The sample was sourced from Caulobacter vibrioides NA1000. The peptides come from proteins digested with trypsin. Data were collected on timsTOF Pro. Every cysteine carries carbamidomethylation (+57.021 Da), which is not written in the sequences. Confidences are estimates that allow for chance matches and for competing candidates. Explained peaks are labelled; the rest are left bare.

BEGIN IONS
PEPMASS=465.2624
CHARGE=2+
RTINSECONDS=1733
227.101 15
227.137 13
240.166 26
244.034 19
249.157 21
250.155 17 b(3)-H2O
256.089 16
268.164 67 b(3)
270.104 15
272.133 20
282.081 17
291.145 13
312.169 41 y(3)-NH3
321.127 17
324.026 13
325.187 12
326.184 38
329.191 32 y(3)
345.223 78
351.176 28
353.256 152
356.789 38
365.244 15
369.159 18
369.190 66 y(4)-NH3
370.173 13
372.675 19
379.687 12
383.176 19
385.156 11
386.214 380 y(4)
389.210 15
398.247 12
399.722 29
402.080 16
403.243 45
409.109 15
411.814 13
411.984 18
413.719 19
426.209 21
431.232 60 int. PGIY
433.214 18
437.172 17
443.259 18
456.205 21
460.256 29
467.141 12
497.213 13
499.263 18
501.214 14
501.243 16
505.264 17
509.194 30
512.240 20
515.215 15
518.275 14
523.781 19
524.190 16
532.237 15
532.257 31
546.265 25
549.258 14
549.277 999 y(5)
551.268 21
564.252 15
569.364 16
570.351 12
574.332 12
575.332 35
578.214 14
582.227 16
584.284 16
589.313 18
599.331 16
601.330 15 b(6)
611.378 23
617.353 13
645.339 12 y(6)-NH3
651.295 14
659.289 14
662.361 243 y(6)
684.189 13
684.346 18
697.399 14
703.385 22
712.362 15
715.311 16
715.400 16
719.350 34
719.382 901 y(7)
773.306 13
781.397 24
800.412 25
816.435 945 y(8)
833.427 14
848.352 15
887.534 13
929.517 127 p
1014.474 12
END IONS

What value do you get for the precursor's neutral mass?
The calculation (m/z − 1.00728) × 2 returns 928.510 Da.

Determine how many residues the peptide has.
A total of 9 residues.

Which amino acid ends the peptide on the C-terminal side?
Arginine, i.e. R.

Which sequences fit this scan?
LPGIYGPGR - secure, 99%

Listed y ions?
y3, y4, y5, y6, y7 and y8.

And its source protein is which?
Nucleoside-diphosphate-sugar epimerase (CCNA_01108, A0A0H3C7B7), residues 152 to 160.

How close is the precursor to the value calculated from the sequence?
The calculated m/z comes out at 465.2638, for an error of -3.0 ppm.